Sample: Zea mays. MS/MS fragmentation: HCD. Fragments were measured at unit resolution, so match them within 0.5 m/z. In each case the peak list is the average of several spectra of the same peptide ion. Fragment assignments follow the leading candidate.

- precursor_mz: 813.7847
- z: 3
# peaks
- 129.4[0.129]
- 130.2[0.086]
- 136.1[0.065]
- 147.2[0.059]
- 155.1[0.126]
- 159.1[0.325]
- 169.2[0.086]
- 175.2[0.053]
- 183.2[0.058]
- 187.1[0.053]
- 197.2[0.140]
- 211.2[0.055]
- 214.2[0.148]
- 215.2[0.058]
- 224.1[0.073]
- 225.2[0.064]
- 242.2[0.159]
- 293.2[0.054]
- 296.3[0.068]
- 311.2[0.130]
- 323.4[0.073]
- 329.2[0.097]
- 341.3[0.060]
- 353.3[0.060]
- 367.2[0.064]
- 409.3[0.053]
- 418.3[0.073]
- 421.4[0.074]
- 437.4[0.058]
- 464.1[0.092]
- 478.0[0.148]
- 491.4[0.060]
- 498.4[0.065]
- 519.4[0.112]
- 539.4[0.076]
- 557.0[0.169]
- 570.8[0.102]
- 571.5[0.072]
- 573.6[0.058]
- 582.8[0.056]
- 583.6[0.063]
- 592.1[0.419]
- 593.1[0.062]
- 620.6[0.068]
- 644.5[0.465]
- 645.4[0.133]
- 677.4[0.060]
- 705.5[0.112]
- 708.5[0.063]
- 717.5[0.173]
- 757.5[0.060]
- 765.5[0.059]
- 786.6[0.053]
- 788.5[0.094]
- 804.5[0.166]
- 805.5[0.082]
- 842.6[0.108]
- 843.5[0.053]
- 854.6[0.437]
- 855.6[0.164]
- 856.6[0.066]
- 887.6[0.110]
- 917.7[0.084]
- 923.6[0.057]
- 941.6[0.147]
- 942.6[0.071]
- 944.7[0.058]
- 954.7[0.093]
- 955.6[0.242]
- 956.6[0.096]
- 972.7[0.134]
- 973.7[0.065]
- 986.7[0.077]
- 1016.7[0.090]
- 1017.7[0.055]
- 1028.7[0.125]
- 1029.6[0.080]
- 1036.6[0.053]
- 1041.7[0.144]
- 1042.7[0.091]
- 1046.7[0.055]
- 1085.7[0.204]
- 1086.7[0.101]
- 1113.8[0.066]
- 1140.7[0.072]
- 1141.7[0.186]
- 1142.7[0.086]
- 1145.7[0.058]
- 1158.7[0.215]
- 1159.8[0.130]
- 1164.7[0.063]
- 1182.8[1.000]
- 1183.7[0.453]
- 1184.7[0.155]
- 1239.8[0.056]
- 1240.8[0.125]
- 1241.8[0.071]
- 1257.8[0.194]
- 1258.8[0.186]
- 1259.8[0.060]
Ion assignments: 147.2: y1+; 418.3: y4+; 644.5: y6+; 757.5: y7+; 854.6: y8+; 941.6: y9+; 1028.7: y10+; 1085.7: y11+; 1182.8: y12+; 592.1: y12++; 242.2: b2+; 341.3: b3+; 972.7: b10+; 1158.7: b11+; 1257.8: b12+; 923.6: y9-H2O+; 1164.7: y12-H2O+; 437.4: b4-NH3+; 954.7: b10-H2O+; 955.6: b10-NH3+; 1140.7: b11-H2O+; 1141.7: b11-NH3+; 1239.8: b12-H2O+; 1240.8: b12-NH3+; 214.2: a2+; 717.5: a7+; 944.7: a10+; 159.1: W immonium; 645.4: y6+ isotope; 855.6: y8+ isotope; 942.6: y9+ isotope; 956.6: b10-NH3+ isotope; 973.7: b10+ isotope; 1029.6: y10+ isotope; 1086.7: y11+ isotope; 1142.7: b11-NH3+ isotope; 1159.8: b11+ isotope; 1183.7: y12+ isotope; 1241.8: b12-NH3+ isotope; 1258.8: b12+ isotope
First choice: QIVLPHGGGLWVPGSSPLPESALK [99%]
Modifications: none | Elemental formula: C113H179N29O31 | Matched intensity: 59% | Order not shown by the fragments: Q1-I2, L4-L10, P19-E20, S21-L23